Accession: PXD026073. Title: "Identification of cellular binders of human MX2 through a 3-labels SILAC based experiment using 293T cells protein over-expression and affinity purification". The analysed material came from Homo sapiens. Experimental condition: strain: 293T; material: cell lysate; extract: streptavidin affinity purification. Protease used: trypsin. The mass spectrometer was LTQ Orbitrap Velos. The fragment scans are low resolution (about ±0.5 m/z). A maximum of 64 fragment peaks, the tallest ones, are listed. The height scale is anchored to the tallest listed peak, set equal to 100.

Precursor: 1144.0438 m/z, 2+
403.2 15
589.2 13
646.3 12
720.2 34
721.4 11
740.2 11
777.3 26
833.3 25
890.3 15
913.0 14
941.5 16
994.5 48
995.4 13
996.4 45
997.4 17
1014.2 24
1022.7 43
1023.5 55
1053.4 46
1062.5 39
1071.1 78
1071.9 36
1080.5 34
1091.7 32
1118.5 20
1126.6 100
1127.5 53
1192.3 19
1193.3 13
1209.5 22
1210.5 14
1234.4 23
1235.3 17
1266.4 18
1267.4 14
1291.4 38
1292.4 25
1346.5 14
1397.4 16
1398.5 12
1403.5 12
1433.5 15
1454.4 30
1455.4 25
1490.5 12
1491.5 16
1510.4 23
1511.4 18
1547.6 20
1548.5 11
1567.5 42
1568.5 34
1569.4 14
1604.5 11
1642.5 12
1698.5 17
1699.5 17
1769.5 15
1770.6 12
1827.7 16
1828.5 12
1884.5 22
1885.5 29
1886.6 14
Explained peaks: 403.2 (y3), 589.2 (y5), 646.3 (b10++), 720.2 (y6), 721.4 (y6 13C), 740.2 (b5), 833.3 (y7), 913.0 (y15++), 994.5 (y16++), 996.4 (y8), 997.4 (y8 13C), 1071.1 (b17++), 1192.3 (b9), 1193.3 (b9 13C), 1209.5 (y10), 1210.5 (y10 13C), 1291.4 (b10), 1292.4 (b10 13C), 1346.5 (y11), 1433.5 (y12), 1454.4 (b11), 1455.4 (b11 13C), 1547.6 (y13), 1548.5 (y13 13C), 1567.5 (b12), 1568.5 (b12 13C), 1698.5 (b13), 1699.5 (b13 13C)
Candidates:
1. [Carbamidomethyl]-LEYNYNSHNVYIMADKQK, probability 60%
2. LE[Carbamidomethyl]YNYNSHNVYIMADKQK, probability 10%